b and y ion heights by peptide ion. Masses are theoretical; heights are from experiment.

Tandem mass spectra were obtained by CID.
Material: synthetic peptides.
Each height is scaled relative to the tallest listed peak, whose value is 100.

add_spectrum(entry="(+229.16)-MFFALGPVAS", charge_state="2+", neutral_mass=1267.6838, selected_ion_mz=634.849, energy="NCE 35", mz=np.array([373.208,430.230,543.314,614.351,655.348,726.385,839.469,896.490,1092.611]), height=np.array([15.00,45.02,45.02,15.00,10.00,60.01,100.00,70.02,15.00]), annotation=["y4","y5","y6","y7","b3","b4","b5","b6","b8"])

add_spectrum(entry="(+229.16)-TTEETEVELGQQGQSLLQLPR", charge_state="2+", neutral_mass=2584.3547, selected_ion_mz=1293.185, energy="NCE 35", mz=np.array([385.256,432.266,513.314,561.308,626.398,662.870,690.351,739.482,791.398,826.515,920.441,954.573,1011.595,1013.034,1019.509,1139.653,1148.552,1261.636,1267.712,1318.658,1324.733,1437.817,1446.716,1566.860,1574.775,1631.796,1665.928,1759.855,1794.971,1846.887,1896.019,1959.971]), height=np.array([5.00,5.00,9.00,18.01,14.00,8.00,31.01,9.00,20.00,20.00,83.01,7.00,47.00,15.00,73.00,27.00,100.00,68.02,14.00,10.00,91.99,72.02,20.00,58.98,18.01,4.00,38.99,12.00,12.00,4.00,21.00,6.00]), annotation=["y3","b2","y4","b3","y5","y12²⁺","b4","y6","b5","y7","b6","y8","y9","y18²⁺","b7","y10","b8","b9","y11","b10","y12","y13","b11","y14","b12","b13","y15","b14","y16","b15","y17","b16"])

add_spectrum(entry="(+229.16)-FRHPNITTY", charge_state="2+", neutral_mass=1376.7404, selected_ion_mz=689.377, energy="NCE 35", mz=np.array([283.129,377.239,384.177,423.211,441.251,497.793,533.340,548.317,598.841,611.304,670.399,708.356,845.415,881.494,994.578,1001.516,1095.626,1196.674]), height=np.array([6.52,9.78,4.35,1.09,95.65,70.65,45.65,100.00,78.27,5.44,56.54,25.00,17.40,8.70,14.14,13.05,5.44,3.26]), annotation=["y2","b1","y3","y7²⁺","b5²⁺","b6²⁺","b2","b7²⁺","b8²⁺","y5","b3","y6","y7","b5","b6","y8","b7","b8"])

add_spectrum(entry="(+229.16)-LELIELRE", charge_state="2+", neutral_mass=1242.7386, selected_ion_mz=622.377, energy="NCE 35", mz=np.array([304.162,343.254,417.246,472.297,546.288,548.850,585.381,659.372,698.465,772.456,827.508,901.499,940.592]), height=np.array([1.00,8.00,81.01,18.99,3.00,37.01,18.99,5.00,26.00,17.00,100.00,14.00,9.00]), annotation=["y2","b1","y3","b2","y4","b7²⁺","b3","y5","b4","y6","b5","y7","b6"])

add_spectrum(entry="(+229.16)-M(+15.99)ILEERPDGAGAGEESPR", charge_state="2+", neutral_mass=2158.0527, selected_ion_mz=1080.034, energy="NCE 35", mz=np.array([359.204,488.246,649.808,674.310,714.329,732.416,745.348,802.369,861.459,873.406,891.935,900.935,930.428,992.978,1017.560,1142.507,1229.640,1298.608,1427.651,1671.821,1800.864]), height=np.array([5.00,6.00,1.00,1.00,3.00,5.00,1.00,2.00,4.00,1.00,2.00,1.00,100.00,2.00,11.00,6.00,56.01,5.00,8.00,5.00,6.00]), annotation=["y3","y4","y13²⁺","y6","y14²⁺","b4","y7","y8","b5","y9","y17²⁺","b15²⁺","y10","b17²⁺","b6","y12","b8","y13","y14","b14","b15"])

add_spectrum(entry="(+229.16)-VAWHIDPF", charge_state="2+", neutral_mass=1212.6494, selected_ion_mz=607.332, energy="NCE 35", mz=np.array([263.139,362.211,378.166,400.276,418.753,476.266,524.792,586.355,628.309,723.414,836.498,951.525]), height=np.array([36.01,17.00,16.00,2.00,8.00,100.00,9.00,6.00,2.00,14.00,29.00,58.01]), annotation=["y2","b4²⁺","y3","b2","b5²⁺","b6²⁺","b7²⁺","b3","y5","b4","b5","b6"])

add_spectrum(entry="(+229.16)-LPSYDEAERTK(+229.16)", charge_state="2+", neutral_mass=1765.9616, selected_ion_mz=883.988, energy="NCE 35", mz=np.array([343.254,376.276,477.323,481.777,527.339,633.424,645.830,690.402,696.354,712.865,762.467,805.429,833.504,934.472,962.547,1005.509,1077.574,1134.552,1240.637,1290.653,1327.669,1391.700,1424.722]), height=np.array([31.01,5.00,5.00,6.00,2.00,17.00,4.00,3.00,2.00,32.01,2.00,58.98,15.00,9.00,49.00,3.00,6.00,11.00,3.00,2.00,4.00,3.00,100.00]), annotation=["b1","y1","y2","y6²⁺","b3","y3","b9²⁺","b4","b10²⁺","y10²⁺","y4","b5","y5","b6","y6","b7","y7","b8","y8","b9","y9","b10","y10"])

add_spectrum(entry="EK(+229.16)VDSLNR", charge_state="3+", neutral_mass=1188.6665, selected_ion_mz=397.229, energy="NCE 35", mz=np.array([175.119,244.158,245.143,289.162,293.692,302.656,351.205,352.190,402.246,451.263,487.308,489.278,586.376,604.305,703.373]), height=np.array([12.50,12.50,18.75,56.25,62.50,43.75,43.75,68.75,25.00,6.25,93.75,87.50,12.50,100.00,6.25]), annotation=["y1","b2²⁺","y4²⁺","y2","b3²⁺","y5²⁺","b4²⁺","y6²⁺","y3","b6²⁺","b2","y4","b3","y5","y6"])